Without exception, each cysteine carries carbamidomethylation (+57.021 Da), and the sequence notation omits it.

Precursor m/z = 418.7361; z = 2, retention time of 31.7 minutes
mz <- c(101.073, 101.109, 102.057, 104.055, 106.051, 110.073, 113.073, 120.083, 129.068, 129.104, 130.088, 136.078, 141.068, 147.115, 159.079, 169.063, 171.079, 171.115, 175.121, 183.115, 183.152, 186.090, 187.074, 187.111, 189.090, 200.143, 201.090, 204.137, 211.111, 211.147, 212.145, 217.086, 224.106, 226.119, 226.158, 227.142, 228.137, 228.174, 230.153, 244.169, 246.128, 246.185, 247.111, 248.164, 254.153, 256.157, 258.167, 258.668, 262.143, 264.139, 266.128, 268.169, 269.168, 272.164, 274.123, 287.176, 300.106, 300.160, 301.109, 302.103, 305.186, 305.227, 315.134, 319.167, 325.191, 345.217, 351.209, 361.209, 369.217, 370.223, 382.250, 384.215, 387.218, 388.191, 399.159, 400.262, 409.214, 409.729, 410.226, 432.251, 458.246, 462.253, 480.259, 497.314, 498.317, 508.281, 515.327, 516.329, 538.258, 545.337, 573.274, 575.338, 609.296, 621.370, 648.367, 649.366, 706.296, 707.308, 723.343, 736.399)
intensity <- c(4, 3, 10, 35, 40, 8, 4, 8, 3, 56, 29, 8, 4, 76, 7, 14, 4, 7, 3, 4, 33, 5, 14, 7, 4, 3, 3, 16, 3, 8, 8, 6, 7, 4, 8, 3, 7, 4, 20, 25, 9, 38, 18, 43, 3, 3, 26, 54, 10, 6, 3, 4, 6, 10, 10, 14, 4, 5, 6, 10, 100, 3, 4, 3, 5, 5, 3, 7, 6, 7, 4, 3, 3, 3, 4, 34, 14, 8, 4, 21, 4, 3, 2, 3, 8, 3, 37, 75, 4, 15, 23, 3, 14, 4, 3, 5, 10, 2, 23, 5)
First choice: QYIADVK
Reliability: 0.99
PTMs: none | Elemental formula: C38H61N9O12 | Calculated monoisotopic mass: 835.4440 Da | Mass error: +16.3 ppm | Share of listed intensity explained: 25% | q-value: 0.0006 | Protein's organism: Carnobacterium divergens | Measured neutral mass: 835.458 Da
Fragment ions:
a1: 101.073
immonium K: 101.109
y1-H2O: 129.104
y1-NH3: 130.088
immonium Y: 136.078
y1: 147.115
y2-H2O: 228.174
y2: 246.185
a2: 264.139
b2-H2O: 274.123
y3: 361.209
b3-NH3: 388.191
prec-H2O++: 409.729
prec-NH3++: 410.226
y4: 432.251
b4-H2O: 458.246
y5: 545.337
b5-H2O: 573.274
Apparently also in the isolation window: INAEFDK/2 at m/z 418.72, with b2 228.137, y2 262.143, y3 409.214, y4 538.258, y5 609.296, y6 723.343

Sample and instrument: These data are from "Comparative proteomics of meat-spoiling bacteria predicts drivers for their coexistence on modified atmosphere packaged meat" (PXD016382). The sample: material: bacterial cells; medium: meat simulation medium; time: exponential growth phase. Peptides were generated by digestion with trypsin. These are HCD spectra acquired on Q Exactive HF-X.